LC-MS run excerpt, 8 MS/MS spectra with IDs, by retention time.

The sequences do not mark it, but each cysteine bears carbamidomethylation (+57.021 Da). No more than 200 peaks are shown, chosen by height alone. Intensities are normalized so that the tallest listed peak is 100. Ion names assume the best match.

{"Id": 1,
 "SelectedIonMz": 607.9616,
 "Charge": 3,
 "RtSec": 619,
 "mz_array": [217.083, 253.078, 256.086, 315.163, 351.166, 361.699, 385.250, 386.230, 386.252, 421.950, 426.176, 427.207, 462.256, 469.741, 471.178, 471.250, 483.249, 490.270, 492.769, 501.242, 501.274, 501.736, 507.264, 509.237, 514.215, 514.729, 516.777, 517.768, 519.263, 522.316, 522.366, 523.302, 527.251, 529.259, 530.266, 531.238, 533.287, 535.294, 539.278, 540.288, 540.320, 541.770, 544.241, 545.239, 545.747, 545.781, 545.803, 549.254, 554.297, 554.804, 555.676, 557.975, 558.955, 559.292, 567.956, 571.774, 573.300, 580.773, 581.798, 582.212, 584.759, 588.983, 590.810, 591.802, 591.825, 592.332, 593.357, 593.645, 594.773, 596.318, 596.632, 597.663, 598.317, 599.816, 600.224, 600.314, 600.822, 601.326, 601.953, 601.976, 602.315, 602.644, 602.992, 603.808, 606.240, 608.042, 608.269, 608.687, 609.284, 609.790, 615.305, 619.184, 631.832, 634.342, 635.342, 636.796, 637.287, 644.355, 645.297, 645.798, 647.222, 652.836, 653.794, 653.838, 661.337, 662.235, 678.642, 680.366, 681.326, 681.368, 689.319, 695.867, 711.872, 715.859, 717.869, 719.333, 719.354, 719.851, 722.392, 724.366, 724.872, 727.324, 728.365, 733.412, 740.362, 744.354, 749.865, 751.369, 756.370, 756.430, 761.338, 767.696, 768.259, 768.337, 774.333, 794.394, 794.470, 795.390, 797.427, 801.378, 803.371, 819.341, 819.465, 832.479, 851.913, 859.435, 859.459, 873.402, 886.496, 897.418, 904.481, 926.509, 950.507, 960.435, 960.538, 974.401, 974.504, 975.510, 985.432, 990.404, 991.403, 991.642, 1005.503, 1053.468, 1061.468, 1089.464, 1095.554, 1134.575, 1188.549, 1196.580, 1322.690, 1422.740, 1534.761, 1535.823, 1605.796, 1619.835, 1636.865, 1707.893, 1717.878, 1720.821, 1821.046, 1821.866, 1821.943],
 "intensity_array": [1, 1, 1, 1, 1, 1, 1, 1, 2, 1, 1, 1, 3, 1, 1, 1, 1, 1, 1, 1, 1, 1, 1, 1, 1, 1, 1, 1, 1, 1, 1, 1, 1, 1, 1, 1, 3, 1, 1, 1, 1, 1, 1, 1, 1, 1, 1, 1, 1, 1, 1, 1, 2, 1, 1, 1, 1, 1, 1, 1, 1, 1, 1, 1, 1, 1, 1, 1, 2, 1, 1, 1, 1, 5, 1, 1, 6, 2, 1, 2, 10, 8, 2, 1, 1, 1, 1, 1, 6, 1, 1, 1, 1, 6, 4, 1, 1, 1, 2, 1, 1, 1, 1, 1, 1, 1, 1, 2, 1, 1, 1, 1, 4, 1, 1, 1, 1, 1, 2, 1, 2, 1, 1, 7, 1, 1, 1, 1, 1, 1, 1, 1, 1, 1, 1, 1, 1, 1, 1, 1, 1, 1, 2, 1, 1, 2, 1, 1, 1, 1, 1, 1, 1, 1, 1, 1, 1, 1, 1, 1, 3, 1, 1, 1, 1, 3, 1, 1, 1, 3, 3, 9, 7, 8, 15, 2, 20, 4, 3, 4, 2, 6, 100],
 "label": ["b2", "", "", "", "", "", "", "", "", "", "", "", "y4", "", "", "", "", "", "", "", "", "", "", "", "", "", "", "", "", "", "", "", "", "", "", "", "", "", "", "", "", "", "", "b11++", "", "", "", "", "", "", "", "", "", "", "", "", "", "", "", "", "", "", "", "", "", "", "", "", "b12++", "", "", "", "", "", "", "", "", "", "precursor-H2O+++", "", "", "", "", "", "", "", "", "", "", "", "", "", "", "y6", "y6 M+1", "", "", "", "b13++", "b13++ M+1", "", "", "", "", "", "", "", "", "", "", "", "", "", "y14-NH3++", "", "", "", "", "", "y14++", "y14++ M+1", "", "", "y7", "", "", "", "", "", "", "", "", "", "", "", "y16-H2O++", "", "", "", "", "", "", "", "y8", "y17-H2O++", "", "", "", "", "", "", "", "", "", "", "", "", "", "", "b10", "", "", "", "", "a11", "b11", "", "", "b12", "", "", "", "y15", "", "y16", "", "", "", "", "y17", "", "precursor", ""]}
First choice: TDASGEKEGDVVTASEVK
Posterior probability: 99%
Other candidates: none

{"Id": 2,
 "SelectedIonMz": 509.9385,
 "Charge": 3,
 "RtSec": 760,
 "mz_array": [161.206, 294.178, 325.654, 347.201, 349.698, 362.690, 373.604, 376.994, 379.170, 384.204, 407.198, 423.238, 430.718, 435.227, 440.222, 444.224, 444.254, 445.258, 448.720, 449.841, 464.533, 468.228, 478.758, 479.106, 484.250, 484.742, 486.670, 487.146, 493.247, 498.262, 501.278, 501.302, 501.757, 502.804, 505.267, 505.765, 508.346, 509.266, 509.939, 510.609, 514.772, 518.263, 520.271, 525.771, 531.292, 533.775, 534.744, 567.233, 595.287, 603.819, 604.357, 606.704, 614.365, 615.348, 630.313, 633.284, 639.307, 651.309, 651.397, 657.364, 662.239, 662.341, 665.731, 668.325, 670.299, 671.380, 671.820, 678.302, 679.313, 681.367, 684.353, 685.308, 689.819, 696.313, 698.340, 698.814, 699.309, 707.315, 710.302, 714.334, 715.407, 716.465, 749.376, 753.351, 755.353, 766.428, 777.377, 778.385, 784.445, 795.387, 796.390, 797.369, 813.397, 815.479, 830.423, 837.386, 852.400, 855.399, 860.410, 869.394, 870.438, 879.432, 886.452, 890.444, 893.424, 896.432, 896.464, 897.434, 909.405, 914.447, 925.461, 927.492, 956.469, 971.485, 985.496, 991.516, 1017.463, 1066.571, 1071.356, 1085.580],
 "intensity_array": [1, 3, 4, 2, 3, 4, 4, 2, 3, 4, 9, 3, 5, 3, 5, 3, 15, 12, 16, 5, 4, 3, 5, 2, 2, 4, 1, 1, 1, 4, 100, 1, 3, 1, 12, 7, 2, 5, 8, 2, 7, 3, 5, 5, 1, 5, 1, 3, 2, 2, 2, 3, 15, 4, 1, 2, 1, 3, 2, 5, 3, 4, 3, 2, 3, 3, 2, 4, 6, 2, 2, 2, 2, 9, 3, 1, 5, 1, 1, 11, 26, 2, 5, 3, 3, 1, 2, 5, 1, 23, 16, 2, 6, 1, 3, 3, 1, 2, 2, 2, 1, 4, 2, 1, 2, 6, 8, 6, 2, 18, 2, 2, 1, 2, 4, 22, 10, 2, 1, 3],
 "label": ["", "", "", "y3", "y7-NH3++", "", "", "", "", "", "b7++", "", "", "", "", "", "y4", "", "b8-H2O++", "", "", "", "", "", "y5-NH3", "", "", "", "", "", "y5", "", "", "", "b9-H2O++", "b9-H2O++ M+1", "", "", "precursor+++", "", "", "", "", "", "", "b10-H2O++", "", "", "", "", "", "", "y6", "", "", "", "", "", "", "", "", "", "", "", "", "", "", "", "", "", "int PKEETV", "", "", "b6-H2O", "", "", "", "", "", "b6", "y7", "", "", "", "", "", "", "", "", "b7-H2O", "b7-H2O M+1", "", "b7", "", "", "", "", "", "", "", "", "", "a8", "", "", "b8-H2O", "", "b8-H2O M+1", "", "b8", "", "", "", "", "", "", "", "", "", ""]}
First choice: EPKEETVTLGPATR
Posterior probability: 90%
Other candidates: none

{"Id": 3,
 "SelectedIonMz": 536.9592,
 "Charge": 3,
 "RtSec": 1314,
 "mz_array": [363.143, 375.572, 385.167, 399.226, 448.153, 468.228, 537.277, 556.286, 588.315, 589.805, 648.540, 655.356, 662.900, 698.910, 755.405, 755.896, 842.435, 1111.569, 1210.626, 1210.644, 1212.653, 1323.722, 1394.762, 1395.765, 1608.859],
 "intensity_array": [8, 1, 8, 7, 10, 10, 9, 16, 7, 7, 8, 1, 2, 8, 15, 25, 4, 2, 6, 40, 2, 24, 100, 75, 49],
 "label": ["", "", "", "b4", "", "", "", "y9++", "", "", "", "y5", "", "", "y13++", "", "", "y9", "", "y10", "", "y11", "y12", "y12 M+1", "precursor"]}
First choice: VDAIVEDVINEHKK
Posterior probability: 90%
Other candidates: none

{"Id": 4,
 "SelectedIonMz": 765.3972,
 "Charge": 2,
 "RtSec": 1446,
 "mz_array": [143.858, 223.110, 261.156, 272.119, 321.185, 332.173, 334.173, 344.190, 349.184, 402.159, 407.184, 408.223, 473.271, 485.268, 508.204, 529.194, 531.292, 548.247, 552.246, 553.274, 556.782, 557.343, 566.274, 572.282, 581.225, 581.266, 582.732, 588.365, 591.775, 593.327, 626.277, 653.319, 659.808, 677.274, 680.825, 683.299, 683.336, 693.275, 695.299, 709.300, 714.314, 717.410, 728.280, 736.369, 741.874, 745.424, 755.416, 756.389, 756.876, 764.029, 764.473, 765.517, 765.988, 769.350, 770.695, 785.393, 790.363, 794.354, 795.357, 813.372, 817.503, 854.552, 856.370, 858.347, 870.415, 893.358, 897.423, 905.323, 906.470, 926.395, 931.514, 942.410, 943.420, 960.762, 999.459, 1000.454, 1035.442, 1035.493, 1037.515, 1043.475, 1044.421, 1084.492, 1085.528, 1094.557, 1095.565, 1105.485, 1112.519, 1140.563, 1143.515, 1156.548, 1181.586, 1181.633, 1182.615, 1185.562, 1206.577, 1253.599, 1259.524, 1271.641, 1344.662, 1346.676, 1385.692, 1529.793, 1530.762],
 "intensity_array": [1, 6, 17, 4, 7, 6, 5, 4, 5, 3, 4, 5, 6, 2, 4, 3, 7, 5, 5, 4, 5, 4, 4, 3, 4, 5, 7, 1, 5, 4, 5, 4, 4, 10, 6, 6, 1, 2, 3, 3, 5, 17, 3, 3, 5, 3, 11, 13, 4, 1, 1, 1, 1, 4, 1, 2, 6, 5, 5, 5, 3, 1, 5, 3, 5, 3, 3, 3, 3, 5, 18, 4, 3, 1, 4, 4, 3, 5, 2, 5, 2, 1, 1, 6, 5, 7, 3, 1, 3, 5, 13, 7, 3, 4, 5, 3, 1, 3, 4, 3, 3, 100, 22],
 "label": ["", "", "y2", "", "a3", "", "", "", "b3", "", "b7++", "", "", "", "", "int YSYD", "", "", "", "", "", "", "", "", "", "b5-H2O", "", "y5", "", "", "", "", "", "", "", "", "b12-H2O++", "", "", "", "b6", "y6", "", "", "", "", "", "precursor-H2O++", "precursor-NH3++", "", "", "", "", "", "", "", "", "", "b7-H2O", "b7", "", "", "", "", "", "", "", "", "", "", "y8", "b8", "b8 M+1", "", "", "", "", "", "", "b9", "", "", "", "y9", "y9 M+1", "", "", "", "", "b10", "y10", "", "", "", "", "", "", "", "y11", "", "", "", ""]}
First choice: GKYSYDVETLINK
Posterior probability: 99%
Other candidates: none

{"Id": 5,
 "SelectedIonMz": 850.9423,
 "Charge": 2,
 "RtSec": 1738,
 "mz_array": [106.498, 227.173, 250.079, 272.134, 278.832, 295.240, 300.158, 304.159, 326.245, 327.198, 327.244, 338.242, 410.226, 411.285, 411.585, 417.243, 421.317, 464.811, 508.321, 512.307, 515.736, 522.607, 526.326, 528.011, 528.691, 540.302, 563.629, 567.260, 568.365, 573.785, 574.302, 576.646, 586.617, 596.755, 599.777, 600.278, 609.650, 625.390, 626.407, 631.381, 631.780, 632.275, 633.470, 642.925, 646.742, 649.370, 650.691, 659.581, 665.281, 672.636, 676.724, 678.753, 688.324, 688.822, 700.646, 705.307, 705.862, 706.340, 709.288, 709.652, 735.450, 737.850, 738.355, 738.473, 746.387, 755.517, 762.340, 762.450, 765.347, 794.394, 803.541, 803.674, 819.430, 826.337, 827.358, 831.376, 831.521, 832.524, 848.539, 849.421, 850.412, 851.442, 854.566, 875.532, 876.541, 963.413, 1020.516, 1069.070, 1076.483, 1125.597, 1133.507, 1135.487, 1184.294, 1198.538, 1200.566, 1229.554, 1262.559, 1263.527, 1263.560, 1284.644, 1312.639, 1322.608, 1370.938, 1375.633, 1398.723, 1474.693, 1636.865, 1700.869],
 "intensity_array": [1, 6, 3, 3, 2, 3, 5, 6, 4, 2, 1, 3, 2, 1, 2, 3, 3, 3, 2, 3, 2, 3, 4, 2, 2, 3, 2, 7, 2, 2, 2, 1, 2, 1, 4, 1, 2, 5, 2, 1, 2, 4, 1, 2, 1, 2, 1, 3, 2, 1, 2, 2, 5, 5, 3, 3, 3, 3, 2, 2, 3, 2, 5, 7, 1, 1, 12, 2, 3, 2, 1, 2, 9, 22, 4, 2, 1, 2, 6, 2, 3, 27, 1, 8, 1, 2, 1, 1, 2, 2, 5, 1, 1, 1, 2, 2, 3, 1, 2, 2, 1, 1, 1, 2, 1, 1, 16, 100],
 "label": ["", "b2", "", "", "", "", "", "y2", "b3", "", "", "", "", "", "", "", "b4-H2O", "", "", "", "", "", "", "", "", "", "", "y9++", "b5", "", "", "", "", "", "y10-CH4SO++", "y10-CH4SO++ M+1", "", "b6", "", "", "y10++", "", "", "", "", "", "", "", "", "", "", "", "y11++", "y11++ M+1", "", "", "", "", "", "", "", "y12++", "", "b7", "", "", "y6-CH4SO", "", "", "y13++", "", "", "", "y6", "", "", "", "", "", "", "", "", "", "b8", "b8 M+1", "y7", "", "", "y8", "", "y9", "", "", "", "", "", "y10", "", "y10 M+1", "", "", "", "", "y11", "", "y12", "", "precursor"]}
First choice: ILVIEGLHPM[Oxidation]YDER
Posterior probability: 99%
Other candidates: none

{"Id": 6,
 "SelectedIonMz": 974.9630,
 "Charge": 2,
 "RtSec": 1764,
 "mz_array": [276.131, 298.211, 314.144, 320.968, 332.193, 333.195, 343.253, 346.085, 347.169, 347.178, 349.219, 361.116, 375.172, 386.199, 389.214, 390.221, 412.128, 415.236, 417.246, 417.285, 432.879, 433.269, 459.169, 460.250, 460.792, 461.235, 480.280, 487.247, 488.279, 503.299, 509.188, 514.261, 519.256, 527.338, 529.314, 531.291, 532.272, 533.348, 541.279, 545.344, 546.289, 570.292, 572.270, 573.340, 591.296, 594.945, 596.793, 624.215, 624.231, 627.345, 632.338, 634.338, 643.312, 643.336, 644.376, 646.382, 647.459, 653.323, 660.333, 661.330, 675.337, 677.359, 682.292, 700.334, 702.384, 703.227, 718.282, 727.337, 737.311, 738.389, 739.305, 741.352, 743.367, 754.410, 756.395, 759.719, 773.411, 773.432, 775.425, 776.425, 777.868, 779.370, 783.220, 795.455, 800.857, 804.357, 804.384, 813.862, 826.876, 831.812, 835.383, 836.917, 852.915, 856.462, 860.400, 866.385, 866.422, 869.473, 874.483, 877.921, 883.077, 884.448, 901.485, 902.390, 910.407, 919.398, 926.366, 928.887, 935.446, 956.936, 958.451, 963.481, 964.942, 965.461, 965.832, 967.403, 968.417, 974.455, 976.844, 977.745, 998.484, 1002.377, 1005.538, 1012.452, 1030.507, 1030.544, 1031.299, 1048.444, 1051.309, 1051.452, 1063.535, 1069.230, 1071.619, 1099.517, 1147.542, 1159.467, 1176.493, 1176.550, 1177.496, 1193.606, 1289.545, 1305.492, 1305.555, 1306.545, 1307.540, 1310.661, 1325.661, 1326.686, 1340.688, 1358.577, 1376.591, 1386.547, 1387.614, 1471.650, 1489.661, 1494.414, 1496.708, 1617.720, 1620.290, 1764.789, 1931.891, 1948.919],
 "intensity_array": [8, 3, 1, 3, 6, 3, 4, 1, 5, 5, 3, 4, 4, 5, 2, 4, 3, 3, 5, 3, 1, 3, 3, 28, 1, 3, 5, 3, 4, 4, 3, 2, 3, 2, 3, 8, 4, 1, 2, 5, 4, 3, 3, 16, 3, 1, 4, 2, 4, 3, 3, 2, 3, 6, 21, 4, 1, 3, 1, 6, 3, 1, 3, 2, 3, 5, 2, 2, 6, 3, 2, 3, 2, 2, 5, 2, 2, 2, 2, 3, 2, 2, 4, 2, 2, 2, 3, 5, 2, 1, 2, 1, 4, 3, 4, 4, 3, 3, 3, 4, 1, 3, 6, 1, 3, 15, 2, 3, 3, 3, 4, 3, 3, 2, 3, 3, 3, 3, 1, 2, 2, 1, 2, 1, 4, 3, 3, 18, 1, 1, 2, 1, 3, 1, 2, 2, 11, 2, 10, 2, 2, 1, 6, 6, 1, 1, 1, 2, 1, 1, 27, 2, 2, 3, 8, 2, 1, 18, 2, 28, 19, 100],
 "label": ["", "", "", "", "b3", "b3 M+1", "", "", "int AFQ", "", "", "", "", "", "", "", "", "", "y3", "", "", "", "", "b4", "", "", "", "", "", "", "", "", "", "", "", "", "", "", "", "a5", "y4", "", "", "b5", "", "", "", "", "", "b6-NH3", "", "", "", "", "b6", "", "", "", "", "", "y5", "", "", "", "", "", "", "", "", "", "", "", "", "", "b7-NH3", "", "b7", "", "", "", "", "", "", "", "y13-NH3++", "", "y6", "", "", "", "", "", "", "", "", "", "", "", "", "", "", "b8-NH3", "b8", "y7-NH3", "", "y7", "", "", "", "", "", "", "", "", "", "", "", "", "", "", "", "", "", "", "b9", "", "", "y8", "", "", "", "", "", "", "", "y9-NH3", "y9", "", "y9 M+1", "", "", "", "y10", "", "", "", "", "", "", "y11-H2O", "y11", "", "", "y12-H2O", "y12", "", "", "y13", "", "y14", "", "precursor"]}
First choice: IAFQLAEQEDEEELER
Posterior probability: 99%
Other candidates: none

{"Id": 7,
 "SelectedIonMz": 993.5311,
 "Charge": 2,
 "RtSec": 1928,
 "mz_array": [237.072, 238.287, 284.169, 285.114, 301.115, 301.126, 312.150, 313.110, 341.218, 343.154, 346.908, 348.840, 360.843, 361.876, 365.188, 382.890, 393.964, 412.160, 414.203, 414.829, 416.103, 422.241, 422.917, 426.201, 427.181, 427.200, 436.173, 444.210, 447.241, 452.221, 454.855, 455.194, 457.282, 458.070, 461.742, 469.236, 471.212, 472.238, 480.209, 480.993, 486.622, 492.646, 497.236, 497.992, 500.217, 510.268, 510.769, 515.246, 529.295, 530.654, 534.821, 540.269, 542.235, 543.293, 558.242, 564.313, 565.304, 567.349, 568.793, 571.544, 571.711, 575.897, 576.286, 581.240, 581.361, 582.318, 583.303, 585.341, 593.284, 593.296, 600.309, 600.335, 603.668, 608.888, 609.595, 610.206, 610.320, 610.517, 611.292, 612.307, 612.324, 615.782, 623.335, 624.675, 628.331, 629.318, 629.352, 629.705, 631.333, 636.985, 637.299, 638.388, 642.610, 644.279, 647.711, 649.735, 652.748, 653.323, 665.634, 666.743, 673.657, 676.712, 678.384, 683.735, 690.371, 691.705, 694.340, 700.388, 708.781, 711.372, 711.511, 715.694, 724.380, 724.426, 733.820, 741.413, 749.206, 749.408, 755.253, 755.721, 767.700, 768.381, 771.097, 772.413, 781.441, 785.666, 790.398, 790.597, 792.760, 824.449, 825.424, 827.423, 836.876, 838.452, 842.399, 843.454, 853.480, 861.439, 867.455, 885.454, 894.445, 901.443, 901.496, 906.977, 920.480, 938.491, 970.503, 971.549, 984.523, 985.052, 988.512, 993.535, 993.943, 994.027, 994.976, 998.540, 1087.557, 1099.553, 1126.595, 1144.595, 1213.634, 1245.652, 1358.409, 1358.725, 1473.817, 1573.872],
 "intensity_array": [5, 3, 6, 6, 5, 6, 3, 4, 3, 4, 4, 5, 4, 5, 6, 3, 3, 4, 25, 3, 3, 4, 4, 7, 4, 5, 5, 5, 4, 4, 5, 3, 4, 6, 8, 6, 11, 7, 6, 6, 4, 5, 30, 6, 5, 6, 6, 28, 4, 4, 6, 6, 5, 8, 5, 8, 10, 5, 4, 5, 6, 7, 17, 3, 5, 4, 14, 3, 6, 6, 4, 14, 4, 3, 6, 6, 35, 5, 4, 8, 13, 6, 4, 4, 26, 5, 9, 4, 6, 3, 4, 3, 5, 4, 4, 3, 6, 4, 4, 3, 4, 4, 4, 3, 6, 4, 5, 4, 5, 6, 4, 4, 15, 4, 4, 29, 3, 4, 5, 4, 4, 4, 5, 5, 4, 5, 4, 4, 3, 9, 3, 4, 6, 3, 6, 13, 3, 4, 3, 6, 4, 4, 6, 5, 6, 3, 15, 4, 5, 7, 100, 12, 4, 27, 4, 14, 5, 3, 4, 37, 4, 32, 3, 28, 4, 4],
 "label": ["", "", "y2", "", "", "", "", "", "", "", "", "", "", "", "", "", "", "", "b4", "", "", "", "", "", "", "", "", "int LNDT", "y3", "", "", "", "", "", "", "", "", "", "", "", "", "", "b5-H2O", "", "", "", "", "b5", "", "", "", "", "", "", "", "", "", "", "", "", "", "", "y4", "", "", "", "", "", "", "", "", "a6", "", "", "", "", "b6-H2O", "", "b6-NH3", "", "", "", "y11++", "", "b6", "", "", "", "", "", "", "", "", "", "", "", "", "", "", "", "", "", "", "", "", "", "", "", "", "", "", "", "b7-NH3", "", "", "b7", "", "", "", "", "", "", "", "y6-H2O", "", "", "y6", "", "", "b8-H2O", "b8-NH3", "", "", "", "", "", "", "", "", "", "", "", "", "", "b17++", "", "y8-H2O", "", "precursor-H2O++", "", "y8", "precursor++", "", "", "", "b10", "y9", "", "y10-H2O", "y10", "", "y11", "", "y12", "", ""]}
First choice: ALNDTIITGVPTTIEYHK
Posterior probability: 99%
Other candidates: none

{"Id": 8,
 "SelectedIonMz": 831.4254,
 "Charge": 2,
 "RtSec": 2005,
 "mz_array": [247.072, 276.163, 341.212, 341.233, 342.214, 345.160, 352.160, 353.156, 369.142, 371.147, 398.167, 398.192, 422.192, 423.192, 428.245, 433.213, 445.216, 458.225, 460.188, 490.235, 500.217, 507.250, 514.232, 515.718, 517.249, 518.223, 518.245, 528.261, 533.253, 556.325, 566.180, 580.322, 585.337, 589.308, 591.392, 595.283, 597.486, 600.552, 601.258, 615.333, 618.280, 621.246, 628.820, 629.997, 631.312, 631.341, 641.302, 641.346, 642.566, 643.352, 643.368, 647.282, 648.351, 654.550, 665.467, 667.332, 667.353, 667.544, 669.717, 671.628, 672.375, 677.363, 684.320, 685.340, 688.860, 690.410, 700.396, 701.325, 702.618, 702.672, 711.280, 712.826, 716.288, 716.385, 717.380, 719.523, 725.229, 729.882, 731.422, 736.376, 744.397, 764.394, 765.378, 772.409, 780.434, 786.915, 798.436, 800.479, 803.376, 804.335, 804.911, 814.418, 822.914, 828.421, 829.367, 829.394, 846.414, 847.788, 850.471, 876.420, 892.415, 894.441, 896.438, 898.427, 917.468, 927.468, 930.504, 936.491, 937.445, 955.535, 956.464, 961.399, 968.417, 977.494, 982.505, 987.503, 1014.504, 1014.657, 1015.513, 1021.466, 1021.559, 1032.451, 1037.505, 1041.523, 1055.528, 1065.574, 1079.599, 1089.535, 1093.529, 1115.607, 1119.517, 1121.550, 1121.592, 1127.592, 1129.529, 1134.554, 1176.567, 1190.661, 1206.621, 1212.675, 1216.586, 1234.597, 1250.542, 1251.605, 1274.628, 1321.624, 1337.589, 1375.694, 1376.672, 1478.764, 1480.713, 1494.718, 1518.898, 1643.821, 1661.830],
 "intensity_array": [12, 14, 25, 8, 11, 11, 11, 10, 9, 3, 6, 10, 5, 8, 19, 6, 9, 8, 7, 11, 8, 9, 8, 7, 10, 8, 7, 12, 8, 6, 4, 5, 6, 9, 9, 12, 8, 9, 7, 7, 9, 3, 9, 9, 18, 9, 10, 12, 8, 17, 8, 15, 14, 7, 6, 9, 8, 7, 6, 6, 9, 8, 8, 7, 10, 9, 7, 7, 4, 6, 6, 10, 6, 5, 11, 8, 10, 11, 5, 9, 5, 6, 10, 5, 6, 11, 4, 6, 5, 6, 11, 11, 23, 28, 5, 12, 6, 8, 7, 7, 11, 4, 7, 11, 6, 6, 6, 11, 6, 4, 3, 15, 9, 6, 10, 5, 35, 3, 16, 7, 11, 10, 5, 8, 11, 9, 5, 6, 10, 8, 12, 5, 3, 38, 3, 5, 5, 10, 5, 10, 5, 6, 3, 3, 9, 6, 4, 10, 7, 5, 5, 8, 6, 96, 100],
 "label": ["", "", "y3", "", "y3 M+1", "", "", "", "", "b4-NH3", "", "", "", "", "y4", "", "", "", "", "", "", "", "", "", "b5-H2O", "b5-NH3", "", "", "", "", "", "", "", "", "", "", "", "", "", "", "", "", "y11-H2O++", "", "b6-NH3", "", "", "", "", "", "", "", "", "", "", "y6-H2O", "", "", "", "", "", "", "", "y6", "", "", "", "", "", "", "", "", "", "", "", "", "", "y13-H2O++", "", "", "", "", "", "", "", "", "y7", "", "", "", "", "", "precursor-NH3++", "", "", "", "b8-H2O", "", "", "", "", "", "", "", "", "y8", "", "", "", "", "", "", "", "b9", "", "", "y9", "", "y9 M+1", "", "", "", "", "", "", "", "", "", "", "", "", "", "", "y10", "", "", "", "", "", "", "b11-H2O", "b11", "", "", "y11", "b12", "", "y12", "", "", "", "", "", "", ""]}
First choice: QGTTFLSELEQSPPK
Posterior probability: 90%
Other candidates: none

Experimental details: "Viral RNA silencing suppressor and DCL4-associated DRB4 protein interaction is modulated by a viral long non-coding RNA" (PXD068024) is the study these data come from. Source species: Nicotiana benthamiana. Experimental condition: material: leaf; treatment: TurboID-EYFP-p14 (bait); extract: streptavidin enrichment of biotinylated proteins; dose: 200 µM biotin; time: 40 h post-infiltration plus 6 h biotin; method: timsTOF Pro 2, DDA. Proteolysis was carried out with trypsin.